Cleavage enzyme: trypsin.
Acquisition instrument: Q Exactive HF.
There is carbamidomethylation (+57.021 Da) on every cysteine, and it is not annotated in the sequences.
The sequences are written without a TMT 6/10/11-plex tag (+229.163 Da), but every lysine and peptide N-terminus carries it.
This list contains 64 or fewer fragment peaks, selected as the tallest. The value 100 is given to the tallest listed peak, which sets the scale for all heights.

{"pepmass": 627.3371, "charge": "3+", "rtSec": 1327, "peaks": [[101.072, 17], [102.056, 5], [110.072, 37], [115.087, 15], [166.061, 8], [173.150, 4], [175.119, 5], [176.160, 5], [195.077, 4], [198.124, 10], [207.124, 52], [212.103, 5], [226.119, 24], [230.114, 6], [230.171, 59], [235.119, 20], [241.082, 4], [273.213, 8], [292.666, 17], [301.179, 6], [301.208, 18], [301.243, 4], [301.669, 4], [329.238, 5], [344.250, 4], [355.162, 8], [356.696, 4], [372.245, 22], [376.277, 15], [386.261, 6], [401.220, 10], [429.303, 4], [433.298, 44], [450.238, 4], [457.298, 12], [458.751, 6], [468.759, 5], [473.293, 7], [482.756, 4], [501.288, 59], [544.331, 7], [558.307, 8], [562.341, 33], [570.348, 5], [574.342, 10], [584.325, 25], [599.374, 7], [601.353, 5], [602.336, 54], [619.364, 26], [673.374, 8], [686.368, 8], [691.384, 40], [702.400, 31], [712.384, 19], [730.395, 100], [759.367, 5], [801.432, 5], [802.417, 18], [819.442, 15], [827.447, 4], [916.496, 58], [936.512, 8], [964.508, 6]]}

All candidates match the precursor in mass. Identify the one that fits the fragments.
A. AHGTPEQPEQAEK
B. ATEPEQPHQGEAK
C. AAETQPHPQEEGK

C - AAETQPHPQEEGK.

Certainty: secure
Peaks accounted for: 730.395 [b5], 230.171 [cleaved tag], 501.288 [b3], 916.496 [y6], 602.336 [b4], 207.124 [int(PH-CO)], 433.298 [y2], 691.384 [y4], 110.072 [H immonium], 562.341 [y3], 702.400 [a5], 584.325 [b4-H2O], 226.119 [int(QP)], 372.245 [b2], 235.119 [int(PH)], 712.384 [b5-H2O], 301.208 [b1], 802.417 [y5-NH3], 101.072 [Q immonium], 376.277 [y1], 819.442 [y5], 198.124 [int(QP-CO)], 401.220 [y5-H2O++], 574.342 [a4], 936.512 [a7], 355.162 [int(PQE)], 273.213 [a1], 673.374 [y4-H2O], 473.293 [a3], 544.331 [y3-H2O], 230.114 [int(TQ)], 458.751 [y6++], 964.508 [b7], 212.103 [int(TQ-H2O)], 102.056 [E immonium], 801.432 [y5-H2O], 344.250 [a2], 827.447 [b6], 450.238 [y6-NH3++], 482.756 [b7++]